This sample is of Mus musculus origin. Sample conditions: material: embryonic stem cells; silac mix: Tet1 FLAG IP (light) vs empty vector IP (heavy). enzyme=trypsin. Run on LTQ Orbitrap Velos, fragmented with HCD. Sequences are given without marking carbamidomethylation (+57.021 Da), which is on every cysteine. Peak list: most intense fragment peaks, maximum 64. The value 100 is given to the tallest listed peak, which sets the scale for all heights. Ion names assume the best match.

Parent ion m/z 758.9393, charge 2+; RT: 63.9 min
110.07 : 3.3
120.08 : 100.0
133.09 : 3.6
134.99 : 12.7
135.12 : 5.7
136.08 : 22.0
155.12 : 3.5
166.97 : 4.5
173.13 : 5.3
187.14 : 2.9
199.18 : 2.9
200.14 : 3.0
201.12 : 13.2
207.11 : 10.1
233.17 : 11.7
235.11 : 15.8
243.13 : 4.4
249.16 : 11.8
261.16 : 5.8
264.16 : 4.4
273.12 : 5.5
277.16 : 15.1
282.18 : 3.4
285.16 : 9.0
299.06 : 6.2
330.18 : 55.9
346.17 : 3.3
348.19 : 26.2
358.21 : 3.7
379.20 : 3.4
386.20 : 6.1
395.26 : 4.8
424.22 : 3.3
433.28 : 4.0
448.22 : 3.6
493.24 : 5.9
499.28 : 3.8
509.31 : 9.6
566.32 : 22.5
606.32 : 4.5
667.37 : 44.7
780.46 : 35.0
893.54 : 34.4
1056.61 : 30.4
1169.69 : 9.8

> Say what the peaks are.
F immonium = 120.08; y1-H2O = 135.12; Y immonium = 136.08; a2 = 173.13; b2 = 201.12; int. SF-CO = 207.11; int. FL-CO = 233.17; int. SF = 235.11; int. LE = 243.13; int. LY-CO = 249.16; int. FL = 261.16; y2-H2O = 264.16; int. TGN = 273.12; int. LY = 277.16; y2 = 282.18; int. GNL = 285.16; b3-H2O = 330.18; b3 = 348.19; int. ITGN = 386.20; y3 = 395.26; y5 = 566.32; y6 = 667.37; y7 = 780.46; y8 = 893.54; y9 = 1056.61; y10 = 1169.69

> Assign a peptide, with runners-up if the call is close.
LSFLYLITGNLEK[Label:13C(6)]
P(correct): 0.99

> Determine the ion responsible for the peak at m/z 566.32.
m/z 566.32 represents y5, namely the last 5 residues (GNLEK), charge 1+.